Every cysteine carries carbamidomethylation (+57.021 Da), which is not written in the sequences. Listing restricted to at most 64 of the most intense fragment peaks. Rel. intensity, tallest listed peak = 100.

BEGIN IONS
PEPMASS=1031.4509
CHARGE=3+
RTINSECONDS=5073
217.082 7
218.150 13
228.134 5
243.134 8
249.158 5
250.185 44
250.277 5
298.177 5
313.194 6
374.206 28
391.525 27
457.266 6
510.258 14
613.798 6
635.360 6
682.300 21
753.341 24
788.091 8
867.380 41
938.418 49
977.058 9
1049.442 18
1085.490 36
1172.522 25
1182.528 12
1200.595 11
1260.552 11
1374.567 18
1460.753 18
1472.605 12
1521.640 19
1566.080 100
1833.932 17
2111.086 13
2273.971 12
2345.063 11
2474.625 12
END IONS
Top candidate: ITTSEDGEFSYLEVFDSSFANAGDYEAK
How sure: 90%
PTMs: none | Chemical formula: C137H194N30O52 | Mass error: -4.8 ppm | Share of listed intensity explained: 44% | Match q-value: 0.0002 | Order not fixed by the main ion series: I1-V14, D16-S17, G23-D24, Y25-E26, A27-K28
Assignments: 218.150 y2+; 510.258 y4+; 682.300 y6+; 753.341 y7+; 867.380 y8+; 938.418 y9+; 1085.490 y10+; 1172.522 y11+; 1374.567 y13+; 1521.640 y14+; 298.177 b3-H2O+; 1049.442 b10-H2O+; 217.082 int SE; 243.134 int LE

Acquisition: The sample analysed here came from Schistosoma mansoni. Sample conditions: material: esophageal fragment of adult worm; time: adult, 45 days after mouse infection. The enzyme used for digestion was trypsin. Spectra from Q Exactive HF.